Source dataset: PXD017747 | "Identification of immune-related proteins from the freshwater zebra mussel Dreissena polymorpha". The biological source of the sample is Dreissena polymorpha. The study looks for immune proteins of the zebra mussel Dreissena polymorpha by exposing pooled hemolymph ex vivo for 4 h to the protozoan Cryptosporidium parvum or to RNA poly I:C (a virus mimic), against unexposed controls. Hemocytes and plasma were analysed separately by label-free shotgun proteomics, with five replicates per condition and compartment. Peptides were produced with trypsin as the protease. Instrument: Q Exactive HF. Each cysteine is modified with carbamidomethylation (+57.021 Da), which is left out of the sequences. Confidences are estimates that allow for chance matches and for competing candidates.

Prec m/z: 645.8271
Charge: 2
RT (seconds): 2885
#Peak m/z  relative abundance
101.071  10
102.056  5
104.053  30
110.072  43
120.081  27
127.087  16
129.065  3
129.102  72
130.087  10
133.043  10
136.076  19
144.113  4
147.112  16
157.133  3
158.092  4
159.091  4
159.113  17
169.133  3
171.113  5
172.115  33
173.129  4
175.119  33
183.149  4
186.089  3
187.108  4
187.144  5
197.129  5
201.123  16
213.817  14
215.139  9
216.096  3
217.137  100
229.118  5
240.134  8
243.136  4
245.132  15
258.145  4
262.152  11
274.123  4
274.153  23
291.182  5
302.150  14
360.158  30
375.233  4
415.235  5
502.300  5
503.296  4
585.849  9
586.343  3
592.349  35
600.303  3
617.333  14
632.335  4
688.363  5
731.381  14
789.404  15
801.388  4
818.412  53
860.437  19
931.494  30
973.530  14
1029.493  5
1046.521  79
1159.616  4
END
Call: MIDLSNNQISR
Match confidence: confident, 99%
Other candidates: none found
Formula: C52H91N17O19S
Matched intensity: 48%
Cleavages seen: 10 of 10
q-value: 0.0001
Organism: Dreissena polymorpha
Precursor neutral mass: 1289.640 Da
Interpreted peaks: 101.07 imm(Q); 104.05 imm(M); 158.09 y1-NH3; 173.13 int(LS-CO); 175.12 y1; 201.12 int(LS); 217.14 a2; 229.12 int(ID); 245.13 b2; 262.15 y2; 360.16 b3; 375.23 y3; 503.30 y4; 600.30 y5-NH3; 617.33 y5; 731.38 y6; 801.39 y7-NH3; 818.41 y7; 931.49 y8; 1029.49 b9; 1046.52 y9; 1159.62 y10